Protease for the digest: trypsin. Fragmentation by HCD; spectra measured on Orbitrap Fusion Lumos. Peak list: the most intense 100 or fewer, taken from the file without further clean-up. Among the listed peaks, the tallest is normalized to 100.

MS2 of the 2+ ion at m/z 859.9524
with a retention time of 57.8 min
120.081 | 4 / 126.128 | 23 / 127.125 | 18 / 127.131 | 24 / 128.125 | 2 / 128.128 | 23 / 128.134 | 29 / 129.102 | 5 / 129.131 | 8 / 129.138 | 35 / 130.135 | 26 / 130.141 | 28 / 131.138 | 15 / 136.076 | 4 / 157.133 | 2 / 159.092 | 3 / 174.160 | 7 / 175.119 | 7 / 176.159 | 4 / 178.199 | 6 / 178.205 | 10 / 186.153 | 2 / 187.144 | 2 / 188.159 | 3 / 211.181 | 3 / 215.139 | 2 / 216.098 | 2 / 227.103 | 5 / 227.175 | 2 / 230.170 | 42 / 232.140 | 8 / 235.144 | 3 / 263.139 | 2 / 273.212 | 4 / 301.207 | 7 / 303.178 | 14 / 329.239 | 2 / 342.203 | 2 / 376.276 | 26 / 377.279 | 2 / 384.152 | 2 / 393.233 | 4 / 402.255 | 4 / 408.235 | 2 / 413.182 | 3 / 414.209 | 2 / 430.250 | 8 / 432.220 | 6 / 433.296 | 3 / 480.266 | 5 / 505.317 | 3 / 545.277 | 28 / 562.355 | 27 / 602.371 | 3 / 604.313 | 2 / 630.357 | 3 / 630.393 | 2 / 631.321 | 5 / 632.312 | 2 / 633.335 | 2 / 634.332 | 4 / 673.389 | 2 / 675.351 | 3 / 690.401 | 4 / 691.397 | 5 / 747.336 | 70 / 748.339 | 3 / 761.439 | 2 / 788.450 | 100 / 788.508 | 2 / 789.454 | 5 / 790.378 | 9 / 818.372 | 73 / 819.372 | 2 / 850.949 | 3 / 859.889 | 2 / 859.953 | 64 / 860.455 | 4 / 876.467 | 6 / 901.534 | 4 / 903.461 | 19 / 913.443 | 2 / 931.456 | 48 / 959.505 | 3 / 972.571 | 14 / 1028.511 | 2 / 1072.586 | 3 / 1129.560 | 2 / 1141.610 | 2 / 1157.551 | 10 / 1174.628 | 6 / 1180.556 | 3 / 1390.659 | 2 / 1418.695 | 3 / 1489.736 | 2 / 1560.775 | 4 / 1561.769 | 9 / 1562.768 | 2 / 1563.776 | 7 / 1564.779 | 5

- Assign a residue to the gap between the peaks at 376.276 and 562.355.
  The residue matching the gap of 186.079 is tryptophan (W), residue mass 186.079.

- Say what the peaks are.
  {"376.276": "y1 +K(tmt)", "562.355": "y2 +W", "691.397": "y3 +E", "788.450": "y4 +P", "901.534": "y5 +I", "972.571": "y6 +A", "1174.628": "y8 +SD", "1418.695": "y10 +ED", "301.207": "b1 +(tmt)-A", "430.250": "b2 +E", "545.277": "b3 +D", "632.312": "b4 +S", "747.336": "b5 +D", "818.372": "b6 +A", "931.456": "b7 +I", "1028.511": "b8 +P", "1157.551": "b9 +E", "673.389": "y3-H2O", "913.443": "b7-H2O", "273.212": "a1", "402.255": "a2", "604.313": "a4", "790.378": "a6", "903.461": "a7", "1129.560": "a9", "850.949": "precursor-H2O(2+)", "859.953": "precursor(2+)", "227.103": "internal PE", "413.182": "internal PEW", "159.092": "W immonium", "230.170": "cleaved tag", "126.128": "tag reporter", "127.125": "tag reporter", "127.131": "tag reporter", "128.125": "tag reporter", "128.128": "tag reporter", "128.134": "tag reporter", "129.131": "tag reporter", "129.138": "tag reporter", "130.135": "tag reporter", "130.141": "tag reporter", "131.138": "tag reporter", "377.279": "y1 13C", "748.339": "b5 13C", "789.454": "y4 13C", "819.372": "b6 13C", "860.455": "precursor(2+) 13C"}

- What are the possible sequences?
  (tmt)-AEDSDAIPEWK(tmt) [firm]

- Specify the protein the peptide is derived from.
  Ankyrin-1 (Ank1, Q02357), residues 1586 to 1596.